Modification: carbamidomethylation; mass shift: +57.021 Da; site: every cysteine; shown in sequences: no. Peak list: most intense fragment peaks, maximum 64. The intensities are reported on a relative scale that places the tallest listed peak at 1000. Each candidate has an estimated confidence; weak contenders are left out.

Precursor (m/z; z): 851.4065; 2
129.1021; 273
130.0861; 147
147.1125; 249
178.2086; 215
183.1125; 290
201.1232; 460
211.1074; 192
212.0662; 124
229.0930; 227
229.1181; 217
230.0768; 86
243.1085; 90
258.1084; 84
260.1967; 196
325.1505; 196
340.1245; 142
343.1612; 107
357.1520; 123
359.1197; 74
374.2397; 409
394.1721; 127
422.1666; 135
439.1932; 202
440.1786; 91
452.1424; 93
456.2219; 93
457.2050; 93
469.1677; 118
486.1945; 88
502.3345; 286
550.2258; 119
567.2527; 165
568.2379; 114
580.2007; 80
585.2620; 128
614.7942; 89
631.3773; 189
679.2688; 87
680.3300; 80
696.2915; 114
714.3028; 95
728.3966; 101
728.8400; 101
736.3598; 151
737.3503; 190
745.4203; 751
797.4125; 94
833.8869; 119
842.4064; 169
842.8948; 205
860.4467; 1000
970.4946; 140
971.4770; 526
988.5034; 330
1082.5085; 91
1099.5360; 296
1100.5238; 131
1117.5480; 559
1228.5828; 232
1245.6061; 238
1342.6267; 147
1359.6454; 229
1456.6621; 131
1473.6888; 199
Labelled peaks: [(147.1125, "y(1)"), (260.1967, "y(2)"), (374.2397, "y(3)"), (502.3345, "y(4)"), (631.3773, "y(5)"), (745.4203, "y(6)"), (860.4467, "y(7)"), (988.5034, "y(8)"), (1117.5480, "y(9)"), (1245.6061, "y(10)"), (1359.6454, "y(11)"), (680.3300, "y(11)^2"), (1473.6888, "y(12)"), (737.3503, "y(12)^2"), (229.1181, "b(2)"), (343.1612, "b(3)"), (457.2050, "b(4)"), (585.2620, "b(5)"), (714.3028, "b(6)"), (129.1021, "y(1)-H2O"), (130.0861, "y(1)-NH3"), (728.3966, "y(6)-NH3"), (970.4946, "y(8)-H2O"), (971.4770, "y(8)-NH3"), (1099.5360, "y(9)-H2O"), (1100.5238, "y(9)-NH3"), (1228.5828, "y(10)-NH3"), (614.7942, "y(10)-NH3^2"), (1342.6267, "y(11)-NH3"), (1456.6621, "y(12)-NH3"), (728.8400, "y(12)-NH3^2"), (211.1074, "b(2)-H2O"), (325.1505, "b(3)-H2O"), (439.1932, "b(4)-H2O"), (440.1786, "b(4)-NH3"), (567.2527, "b(5)-H2O"), (568.2379, "b(5)-NH3"), (696.2915, "b(6)-H2O"), (201.1232, "a(2)"), (842.4064, "p-H2O^2"), (842.8948, "p-NH3^2"), (229.0930, "internal NN"), (230.0768, "internal N[+0.9840]N"), (243.1085, "internal NQ"), (258.1084, "internal QE"), (357.1520, "internal NNQ"), (359.1197, "internal N[+0.9840]NE"), (456.2219, "internal VNNQ"), (486.1945, "internal NNQE")]
Ranking: {"EVNNQEQN[+0.9840]NEKNLK": 0.95}
PTMs: deamidation on N8
Chemical formula: C68H112N22O29
Calculated monoisotopic mass: 1700.7966 Da
Mass error: +1.1 ppm
Cleavages seen: 12 of 13
Precursor neutral mass: 1700.798 Da

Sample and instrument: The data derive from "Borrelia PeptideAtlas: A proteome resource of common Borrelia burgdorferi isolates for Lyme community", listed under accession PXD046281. Species: Borreliella burgdorferi. Sample conditions: run type: fraction series; strain: B31-5A4; extract: total proteome, high pH reversed-phase fractionation; fraction: fraction 3.